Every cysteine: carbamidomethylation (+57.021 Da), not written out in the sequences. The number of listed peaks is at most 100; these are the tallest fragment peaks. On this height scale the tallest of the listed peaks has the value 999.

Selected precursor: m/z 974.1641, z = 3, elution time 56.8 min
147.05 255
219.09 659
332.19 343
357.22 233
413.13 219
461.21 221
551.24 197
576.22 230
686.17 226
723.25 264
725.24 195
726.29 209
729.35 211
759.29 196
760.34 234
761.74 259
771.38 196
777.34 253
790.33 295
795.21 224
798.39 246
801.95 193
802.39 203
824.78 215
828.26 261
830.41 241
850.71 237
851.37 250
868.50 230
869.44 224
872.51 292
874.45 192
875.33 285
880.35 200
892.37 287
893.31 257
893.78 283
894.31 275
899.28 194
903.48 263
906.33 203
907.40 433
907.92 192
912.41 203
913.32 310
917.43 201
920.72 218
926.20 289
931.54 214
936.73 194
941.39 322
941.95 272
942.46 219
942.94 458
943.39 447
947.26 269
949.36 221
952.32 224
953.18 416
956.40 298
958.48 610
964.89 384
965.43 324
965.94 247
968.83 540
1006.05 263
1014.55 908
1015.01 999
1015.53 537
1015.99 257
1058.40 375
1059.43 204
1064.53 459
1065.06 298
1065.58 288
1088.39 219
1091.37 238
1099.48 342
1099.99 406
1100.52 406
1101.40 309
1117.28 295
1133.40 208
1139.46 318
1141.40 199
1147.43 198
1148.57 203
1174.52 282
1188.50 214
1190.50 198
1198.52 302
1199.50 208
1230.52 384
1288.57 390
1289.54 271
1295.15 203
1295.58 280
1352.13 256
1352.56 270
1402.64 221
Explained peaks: 147.05 y1, 332.19 y3, 872.51 y8, 943.39 y9, 1058.40 y10, 1288.57 y12, 850.71 y16^2+, 907.40 y17^2+, 958.48 y18^2+, 1015.01 y19^2+, 1064.53 y20^2+, 1099.99 y21^2+, 219.09 b2, 576.22 b5, 723.25 b6, 760.34 b14^2+, 1174.52 b22^2+, 798.39 y7-17, 875.33 b8-18, 461.21 y4 or b4, 1230.52 y23^2+ or b23^2+, 1295.15 y24^2+ or b24^2+, 1352.13 b25^2+ or y25^2+, 1059.43 y10 iso1, 1289.54 y12 iso1
Best candidate: AM[+15.9949]LEDM[+15.9949]AVLTNGQLITEDAGLKLENAK, probability 0.99
Modifications: oxidation on M2 and oxidation on M6; Precursor mass error: +4.6 ppm; Matched intensity: 31%; Bonds covered: 16 of 26; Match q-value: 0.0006; Residues whose order the peaks leave open: A1-M2, L3-D5, G12-L14, T16-E17, G20-K22, L23-E24, N25-A26

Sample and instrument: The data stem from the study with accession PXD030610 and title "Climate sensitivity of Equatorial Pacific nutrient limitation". Recorded for this sample: organism: marine plankton community; material: filtered near-surface seawater particles. Proteolytic enzyme: trypsin. MS instrument: Orbitrap Fusion. Low-resolution MS/MS; allow 0.5 m/z on fragment masses.